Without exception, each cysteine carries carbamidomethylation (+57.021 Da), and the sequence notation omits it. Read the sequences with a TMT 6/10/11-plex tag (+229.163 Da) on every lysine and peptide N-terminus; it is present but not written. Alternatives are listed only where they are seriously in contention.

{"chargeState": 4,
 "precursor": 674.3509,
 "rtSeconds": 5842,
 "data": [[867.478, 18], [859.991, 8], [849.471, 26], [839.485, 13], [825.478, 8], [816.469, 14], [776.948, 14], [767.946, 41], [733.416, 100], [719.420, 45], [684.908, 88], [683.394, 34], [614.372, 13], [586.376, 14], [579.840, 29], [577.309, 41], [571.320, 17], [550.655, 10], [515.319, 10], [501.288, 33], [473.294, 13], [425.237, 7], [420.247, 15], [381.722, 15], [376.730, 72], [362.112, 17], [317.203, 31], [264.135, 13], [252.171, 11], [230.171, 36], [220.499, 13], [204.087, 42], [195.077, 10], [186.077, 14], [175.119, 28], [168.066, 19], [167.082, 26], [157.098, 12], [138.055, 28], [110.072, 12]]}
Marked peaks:
y1 175.119
y5 571.320
y7 2+ 515.319
y8 2+ 579.840
y10 2+ 684.908
y13 3+ 577.309
b1 317.203
b3 501.288
b4 614.372
y11-H3PO4 2+ 719.420
y12-H3PO4 2+ 767.946
y13-H3PO4 2+ 816.469
y14-H3PO4 2+ 859.991
b5-H3PO4 683.394
b7-H3PO4 867.478
a3 473.294
a4 586.376
int. PPS(ph) 362.112
intact tag 230.171
Rank 1: SPSLS(ph)PSPPS(ph)PIEKTPLGER
Posterior probability: 85%
Alternatives: SPSLSPS(ph)PPS(ph)PIEKTPLGER (10%)
Modifications: phosphorylation on S5 and phosphorylation on S10; Elemental formula: C107[13C]8H192N26[15N]2O41P2; Share of listed intensity explained: 53%; Cleavages seen: 9 of 19; From protein: Microtubule-associated protein 1B (Map1b, P14873); Protein positions: 1251-1270; Precursor neutral mass: 2693.374 Da; Order not fixed by the main ion series: P2-S3, S5-S7, P8-S10, P11-I12, K14-T15, P16-E19

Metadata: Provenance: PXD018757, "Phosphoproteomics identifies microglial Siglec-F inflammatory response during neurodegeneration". Sampled organism(s): Mus musculus. The sample: method: TMT labelled, phosphopeptide enrichment, LC-MS/MS. The protein sample was treated with trypsin for digestion. Fragmentation was done with HCD.